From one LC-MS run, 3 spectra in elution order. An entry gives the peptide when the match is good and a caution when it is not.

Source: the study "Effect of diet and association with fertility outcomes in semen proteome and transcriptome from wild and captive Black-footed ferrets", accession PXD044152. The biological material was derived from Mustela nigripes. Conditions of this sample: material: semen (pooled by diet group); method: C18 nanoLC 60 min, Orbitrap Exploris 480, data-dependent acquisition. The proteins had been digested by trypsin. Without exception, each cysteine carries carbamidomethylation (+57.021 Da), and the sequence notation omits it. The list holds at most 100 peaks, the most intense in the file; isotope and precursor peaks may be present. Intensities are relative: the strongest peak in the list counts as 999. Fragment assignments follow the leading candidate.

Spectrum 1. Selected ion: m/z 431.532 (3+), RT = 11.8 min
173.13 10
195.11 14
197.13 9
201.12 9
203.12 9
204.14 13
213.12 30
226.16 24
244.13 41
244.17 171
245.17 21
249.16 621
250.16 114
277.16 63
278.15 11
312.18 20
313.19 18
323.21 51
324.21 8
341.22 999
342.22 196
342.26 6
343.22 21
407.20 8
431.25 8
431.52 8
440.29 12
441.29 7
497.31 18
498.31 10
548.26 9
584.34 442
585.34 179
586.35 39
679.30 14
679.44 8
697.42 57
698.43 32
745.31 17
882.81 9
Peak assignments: no ion series assigned
Peptide matches: no reliable match
Several fragments fit a peptide of similar m/z: YISGVPPK, 2+, precursor 430.75. Ions: 244.17: y(2), 277.16: b(2), 341.22: y(3), 440.29: y(4), 497.31: y(5), 584.34: y(6), 697.42: y(7)

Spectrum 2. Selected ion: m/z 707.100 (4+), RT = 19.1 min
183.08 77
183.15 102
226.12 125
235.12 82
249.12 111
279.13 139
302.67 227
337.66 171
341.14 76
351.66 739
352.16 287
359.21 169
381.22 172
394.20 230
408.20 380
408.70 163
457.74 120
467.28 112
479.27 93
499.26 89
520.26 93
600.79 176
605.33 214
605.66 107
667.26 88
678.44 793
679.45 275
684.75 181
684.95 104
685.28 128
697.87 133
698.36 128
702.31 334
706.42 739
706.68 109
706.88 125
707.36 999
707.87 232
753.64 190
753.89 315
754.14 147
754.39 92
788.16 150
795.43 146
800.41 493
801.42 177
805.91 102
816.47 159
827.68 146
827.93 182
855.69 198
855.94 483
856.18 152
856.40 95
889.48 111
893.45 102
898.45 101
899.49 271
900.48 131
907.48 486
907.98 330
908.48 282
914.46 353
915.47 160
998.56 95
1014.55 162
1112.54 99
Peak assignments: 381.22: y(3), 800.41: y(7), 899.49: y(8), 998.56: y(9), 702.31: b(6), 351.66: b(6)++, 408.20: b(7)++, 914.46: b(8), 457.74: b(8)++, 907.48: y(17)-H3PO4++, 467.28: b(5)-H3PO4, 302.67: b(6)-H3PO4++, 359.21: b(7)-H3PO4++, 816.47: b(8)-H3PO4, 226.12: internal PQ, 235.12: internal HP, 352.16: b(6)++ iso1, 408.70: b(7)++ iso1, 801.42: y(7) iso1, 907.98: y(17)-H3PO4++ iso1, 908.48: y(17)-H3PO4++ iso2, 915.47: b(8) iso1
Peptide matches:
  RAS[Phospho]VAHIVPQS[Phospho]PSVTHVVPQGHPHK - 70%
  RAS[Phospho]VAHIVPQSPS[Phospho]VTHVVPQGHPHK - 15%
  anything else - 15%
The doubt is over which residue is modified.
From protein: IQ domain-containing protein N (IQCN, A0A8U0S9D6)

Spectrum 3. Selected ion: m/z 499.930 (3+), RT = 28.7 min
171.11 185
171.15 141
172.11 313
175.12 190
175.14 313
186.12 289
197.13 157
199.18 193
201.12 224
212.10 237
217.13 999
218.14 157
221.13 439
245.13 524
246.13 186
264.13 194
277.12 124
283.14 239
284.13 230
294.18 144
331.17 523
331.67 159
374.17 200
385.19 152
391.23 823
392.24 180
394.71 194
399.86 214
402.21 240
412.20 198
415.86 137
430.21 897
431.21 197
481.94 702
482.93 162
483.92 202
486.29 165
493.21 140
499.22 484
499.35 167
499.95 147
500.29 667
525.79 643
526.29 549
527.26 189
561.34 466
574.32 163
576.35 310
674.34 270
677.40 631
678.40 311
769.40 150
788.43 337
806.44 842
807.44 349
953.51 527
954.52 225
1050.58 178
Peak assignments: 294.18: y(2), 391.23: y(3), 576.35: y(5), 677.40: y(6), 806.44: y(7), 953.51: y(8), 1050.58: y(9), 525.79: y(9)++, 788.43: y(7)-H2O, 394.71: y(7)-H2O++, 283.14: b(3)-H2O, 284.13: b(3)-NH3, 430.21: b(4)-H2O, 527.26: b(5)-H2O, 674.34: b(6)-H2O, 172.11: a(2), 186.12: internal GK, 217.13: internal FP-CO, 245.13: internal FP, 374.17: internal PFE, 218.14: internal FP-CO iso1, 392.24: y(3) iso1, 431.21: b(4)-H2O iso1, 526.29: y(9)++ iso1, 678.40: y(6) iso1, 807.44: y(7) iso1, 954.52: y(8) iso1
Peptide matches:
  QATFPFETGKPFK - 99%
Bonds covered: 7 of 12